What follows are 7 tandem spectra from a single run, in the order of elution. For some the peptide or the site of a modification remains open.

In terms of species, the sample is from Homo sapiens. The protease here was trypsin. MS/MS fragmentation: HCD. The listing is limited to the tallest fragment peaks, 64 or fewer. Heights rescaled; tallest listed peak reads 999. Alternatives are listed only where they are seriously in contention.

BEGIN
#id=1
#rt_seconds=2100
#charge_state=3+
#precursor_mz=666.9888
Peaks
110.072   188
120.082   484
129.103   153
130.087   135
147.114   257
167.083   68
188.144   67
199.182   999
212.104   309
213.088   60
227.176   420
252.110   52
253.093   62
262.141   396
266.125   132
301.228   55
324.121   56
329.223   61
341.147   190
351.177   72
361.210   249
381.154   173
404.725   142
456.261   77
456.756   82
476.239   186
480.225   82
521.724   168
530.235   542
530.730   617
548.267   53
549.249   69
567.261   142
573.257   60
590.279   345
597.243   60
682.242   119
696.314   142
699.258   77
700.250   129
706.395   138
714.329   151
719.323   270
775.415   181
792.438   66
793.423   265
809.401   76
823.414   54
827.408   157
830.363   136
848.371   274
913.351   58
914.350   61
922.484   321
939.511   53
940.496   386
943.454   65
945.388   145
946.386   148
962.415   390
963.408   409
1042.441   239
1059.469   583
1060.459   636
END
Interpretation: ILVN(+0.98)HQSFPNEENDVDK [tentative]; ILVNHQ(+0.98)SFPNEENDVDK [tentative]
Protein match: Ras-related protein Rab-32 (RAB32, Q13637)
Peak identities, assuming the first: 110.072 immonium H, 120.082 immonium F, 129.103 y1-H2O, 130.087 y1-NH3, 147.114 y1, 199.182 a2, 212.104 internal-PN, 227.176 b2, 253.093 internal-N(+0.98)H, 262.141 y2, 266.125 internal-HQ, 341.147 internal-PNE, 361.210 y3, 381.154 internal-N(+0.98)HQ, 476.239 y4, 480.225 internal-VN(+0.98)HQ, 521.724 y9-NH3^2, 530.235 y9^2, 573.257 y5-NH3, 590.279 y5, 699.258 internal-PNEEND, 706.395 b6, 719.323 y6, 775.415 b7-H2O, 793.423 b7, 830.363 y7-H2O, 848.371 y7, 922.484 b8-H2O, 940.496 b8, 943.454 y16^2, 945.388 y8-NH3, 946.386 y8-NH3 M+1, 962.415 y8, 1042.441 y9-NH3, 1059.469 y9

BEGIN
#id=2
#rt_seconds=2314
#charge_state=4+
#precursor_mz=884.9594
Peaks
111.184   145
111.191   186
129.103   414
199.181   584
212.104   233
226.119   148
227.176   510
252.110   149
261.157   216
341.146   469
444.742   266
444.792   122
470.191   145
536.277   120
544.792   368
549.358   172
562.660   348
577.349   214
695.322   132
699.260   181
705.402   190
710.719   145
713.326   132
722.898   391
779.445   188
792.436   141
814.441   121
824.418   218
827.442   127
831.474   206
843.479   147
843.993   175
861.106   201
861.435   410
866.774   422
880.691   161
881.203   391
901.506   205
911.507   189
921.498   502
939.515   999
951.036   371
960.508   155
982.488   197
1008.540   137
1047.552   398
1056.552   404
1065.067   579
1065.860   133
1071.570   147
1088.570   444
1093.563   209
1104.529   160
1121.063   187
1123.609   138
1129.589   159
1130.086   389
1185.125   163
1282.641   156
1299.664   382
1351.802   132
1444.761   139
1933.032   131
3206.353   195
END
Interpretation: ILVNHQSFPNEENDVDKIKLDQETLRAENK [good]
Explained intensity: 64%
Protein match: Ras-related protein Rab-32 (RAB32, Q13637)
Order not shown by the fragments: V3-H5, P9-E11, N13-D16, K19-D21, T24-E28, N29-K30
Peak identities: 129.103 y1-H2O, 199.181 a2, 212.104 internal-PN, 227.176 b2, 252.110 internal-NH, 261.157 y2, 341.146 internal-PNE, 470.191 internal-PNEE, 536.277 y9-NH3^2, 544.792 y9^2, 562.660 y14^3, 577.349 b5, 699.260 internal-PNEEND, 705.402 b6, 722.898 y12^2, 779.445 y13^2, 792.436 b7, 814.441 y7-NH3, 831.474 y7, 843.479 y14^2, 866.774 y22^3, 880.691 prec-NH3^4, 911.507 a8, 921.498 b8-H2O, 939.515 b8, 960.508 y8, 1056.552 y18-NH3^2, 1065.067 y18^2, 1088.570 y9, 1121.063 y19-NH3^2, 1129.589 y19^2, 1130.086 y19^2 M+1, 1299.664 y22^2, 1444.761 y12

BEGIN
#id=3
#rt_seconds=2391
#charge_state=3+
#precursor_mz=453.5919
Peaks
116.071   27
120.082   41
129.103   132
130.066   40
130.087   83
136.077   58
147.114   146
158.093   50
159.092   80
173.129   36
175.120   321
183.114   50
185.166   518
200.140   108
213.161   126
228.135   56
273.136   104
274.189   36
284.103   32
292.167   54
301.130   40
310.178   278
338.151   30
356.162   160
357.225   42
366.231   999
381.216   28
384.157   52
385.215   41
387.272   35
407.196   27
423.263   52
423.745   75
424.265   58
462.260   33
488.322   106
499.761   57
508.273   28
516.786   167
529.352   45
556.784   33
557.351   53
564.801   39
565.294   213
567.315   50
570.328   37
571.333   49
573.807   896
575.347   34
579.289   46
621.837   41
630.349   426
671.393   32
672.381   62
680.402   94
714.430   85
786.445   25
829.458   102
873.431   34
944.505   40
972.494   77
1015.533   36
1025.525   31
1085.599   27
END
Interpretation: VLNWDSRTLVR [firm]
Explained intensity: 73%
Protein match: Ras-related protein Rab-32 (RAB32, Q13637)
Order not shown by the fragments: S6-R7
Peak identities: 158.093 y1-NH3, 159.092 immonium W, 175.120 y1, 185.166 a2, 200.140 internal-LN-CO, 213.161 b2, 228.135 internal-LN, 273.136 internal-NW-CO, 274.189 y2, 301.130 internal-NW, 310.178 b3-NH3, 357.225 y6-H2O^2, 366.231 y6^2, 387.272 y3, 423.745 y7^2, 488.322 y4, 508.273 y8-NH3^2, 516.786 y8^2, 564.801 y9-H2O^2, 565.294 y9-NH3^2, 573.807 y9^2, 621.837 y10-NH3^2, 630.349 y10^2, 714.430 y6-NH3, 829.458 y7-NH3, 944.505 a8, 972.494 b8, 1015.533 y8-NH3

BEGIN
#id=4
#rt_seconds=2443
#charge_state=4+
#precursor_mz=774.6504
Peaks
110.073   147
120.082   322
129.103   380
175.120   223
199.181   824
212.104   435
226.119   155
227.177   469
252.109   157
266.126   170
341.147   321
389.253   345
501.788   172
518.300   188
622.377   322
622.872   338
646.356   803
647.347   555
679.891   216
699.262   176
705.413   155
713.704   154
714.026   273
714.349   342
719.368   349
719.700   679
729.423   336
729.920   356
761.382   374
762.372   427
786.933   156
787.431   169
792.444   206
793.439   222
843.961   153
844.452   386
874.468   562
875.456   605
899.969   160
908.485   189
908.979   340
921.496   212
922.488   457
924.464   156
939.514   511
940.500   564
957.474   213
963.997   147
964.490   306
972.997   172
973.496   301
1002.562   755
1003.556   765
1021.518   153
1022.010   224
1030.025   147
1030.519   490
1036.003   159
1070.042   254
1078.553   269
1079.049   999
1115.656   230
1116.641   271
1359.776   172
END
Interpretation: ILVNHQSFPNEEN(+0.98)DVDKIKLDQETLR [fair]; ILVNHQSFPN(+0.98)EENDVDKIKLDQETLR [speculative]
Protein match: Ras-related protein Rab-32 (RAB32, Q13637)
Peak identities, assuming the first: 110.073 immonium H, 120.082 immonium F, 175.120 y1, 199.181 a2, 212.104 internal-PN, 227.177 b2, 252.109 internal-NH, 266.126 internal-HQ, 341.147 internal-PNE, 389.253 y3, 501.788 y8^2, 518.300 y4, 622.377 y10^2, 646.356 y5, 679.891 y11^2, 705.413 b6, 719.700 y18^3, 729.423 y12^2, 729.920 y12^2 M+1, 761.382 y6, 762.372 b13^2, 786.933 y13^2, 787.431 y13^2 M+1, 792.444 b7, 844.452 y14^2, 874.468 y7, 899.969 y15-H2O^2, 908.979 y15^2, 921.496 b8-H2O, 922.488 b8-NH3, 939.514 b8, 964.490 y16-H2O^2, 973.496 y16^2, 1002.562 y8, 1021.518 y17-H2O^2, 1022.010 y17-NH3^2, 1030.519 y17^2, 1070.042 y18-H2O^2, 1079.049 y18^2, 1115.656 y9

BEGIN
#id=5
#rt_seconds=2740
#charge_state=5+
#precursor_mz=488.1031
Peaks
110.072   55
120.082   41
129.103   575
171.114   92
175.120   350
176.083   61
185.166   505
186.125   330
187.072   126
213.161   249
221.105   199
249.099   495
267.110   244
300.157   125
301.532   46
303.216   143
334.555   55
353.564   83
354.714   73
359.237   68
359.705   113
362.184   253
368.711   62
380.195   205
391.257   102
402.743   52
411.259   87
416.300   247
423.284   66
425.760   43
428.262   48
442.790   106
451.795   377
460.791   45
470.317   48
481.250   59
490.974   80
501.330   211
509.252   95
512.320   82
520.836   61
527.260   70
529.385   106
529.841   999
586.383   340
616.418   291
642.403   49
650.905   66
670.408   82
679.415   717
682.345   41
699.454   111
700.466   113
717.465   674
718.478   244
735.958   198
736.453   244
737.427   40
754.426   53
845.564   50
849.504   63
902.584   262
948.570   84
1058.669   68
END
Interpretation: EHLFKVLVIGELGVGKTSIIKR [firm]
Explained intensity: 80%
Protein match: Ras-related protein Rab-32 (RAB32, Q13637)
Order not shown by the fragments: E1-H2, K5-V6, L7-V8
Peak identities: 110.072 immonium H, 120.082 immonium F, 171.114 internal-IG, 175.120 y1, 185.166 internal-VL-CO, 186.125 internal-GK, 187.072 internal-GE, 213.161 internal-VL, 249.099 b2-H2O, 267.110 b2, 300.157 internal-IGE, 301.532 y8^3, 303.216 y2, 334.555 y9^3, 353.564 y10^3, 359.237 y6^2, 362.184 b3-H2O, 368.711 b6-H2O^2, 380.195 b3, 391.257 y11^3, 416.300 y3, 423.284 y7^2, 442.790 y8-H2O^2, 451.795 y8^2, 490.974 y14^3, 501.330 y9^2, 509.252 b4-H2O, 520.836 y10-H2O^2, 527.260 b4, 529.385 y4, 529.841 y10^2, 586.383 y11^2, 616.418 y5, 650.905 y12^2, 670.408 y13-H2O^2, 679.415 y13^2, 699.454 y6-H2O, 717.465 y6, 735.958 y14^2, 754.426 b6, 845.564 y7, 849.504 b7-H2O, 902.584 y8, 948.570 b8-H2O, 1058.669 y10

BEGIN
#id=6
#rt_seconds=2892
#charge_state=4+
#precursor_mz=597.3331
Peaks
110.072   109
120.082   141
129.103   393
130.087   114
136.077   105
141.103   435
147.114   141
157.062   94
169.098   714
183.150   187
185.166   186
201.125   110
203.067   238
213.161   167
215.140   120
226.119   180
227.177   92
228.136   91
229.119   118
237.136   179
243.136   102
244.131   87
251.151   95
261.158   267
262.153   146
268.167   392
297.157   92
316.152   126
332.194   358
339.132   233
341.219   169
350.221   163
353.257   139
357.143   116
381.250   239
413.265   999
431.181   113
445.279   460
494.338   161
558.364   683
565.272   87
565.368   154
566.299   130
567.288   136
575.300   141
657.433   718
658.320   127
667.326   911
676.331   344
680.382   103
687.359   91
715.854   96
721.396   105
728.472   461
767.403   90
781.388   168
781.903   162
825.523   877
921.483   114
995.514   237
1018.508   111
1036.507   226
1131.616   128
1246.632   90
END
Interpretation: SDLDSKVHLPN(+0.98)GSPIPAVLLANK [firm]
Explained intensity: 73%
Protein match: Ras-related protein Rab-32 (RAB32, Q13637)
Order not shown by the fragments: S1-D2, S5-L9, P10-S13, P14-I15
Peak identities: 110.072 immonium H, 129.103 y1-H2O, 130.087 y1-NH3, 141.103 internal-PA-CO, 147.114 y1, 169.098 internal-PA, 185.166 internal-VL-CO, 201.125 internal-DL-CO, 203.067 b2, 213.161 internal-VL, 227.177 internal-LL, 229.119 internal-DL, 237.136 internal-VH, 244.131 y2-NH3, 251.151 internal-HL, 261.158 y2, 268.167 internal-PAV, 316.152 b3, 332.194 y3, 350.221 internal-VHL, 357.143 internal-PN(+0.98)GS, 381.250 internal-IPAV, 413.265 y8^2, 431.181 b4, 445.279 y4, 494.338 internal-PAVLL, 558.364 y5, 657.433 y6, 667.326 b13-H2O^2, 676.331 b13^2, 715.854 b14-H2O^2, 728.472 y7, 825.523 y8, 995.514 b9

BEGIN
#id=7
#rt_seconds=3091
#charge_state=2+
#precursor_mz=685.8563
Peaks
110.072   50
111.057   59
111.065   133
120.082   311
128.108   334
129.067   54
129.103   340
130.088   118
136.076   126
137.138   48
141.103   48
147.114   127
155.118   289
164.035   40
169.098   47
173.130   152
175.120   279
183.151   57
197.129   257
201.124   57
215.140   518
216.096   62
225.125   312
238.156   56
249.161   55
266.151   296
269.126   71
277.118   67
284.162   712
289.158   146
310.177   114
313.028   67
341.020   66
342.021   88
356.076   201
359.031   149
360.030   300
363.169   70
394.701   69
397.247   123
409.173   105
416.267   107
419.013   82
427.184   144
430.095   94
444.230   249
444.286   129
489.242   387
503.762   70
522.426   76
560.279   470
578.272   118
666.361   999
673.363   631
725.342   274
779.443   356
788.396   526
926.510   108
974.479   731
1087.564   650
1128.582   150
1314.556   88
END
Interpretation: (+42.01)-LQLWDIAGQER [good]
Explained intensity: 40%
Order not shown by the fragments: L1-Q2, G8-E10
Peak identities: 128.108 a1, 129.067 internal-AG, 175.120 y1, 266.151 b2-H2O, 284.162 b2, 394.701 y7^2, 397.247 b3, 489.242 y4, 560.279 y5, 673.363 y6, 788.396 y7, 974.479 y8, 1087.564 y9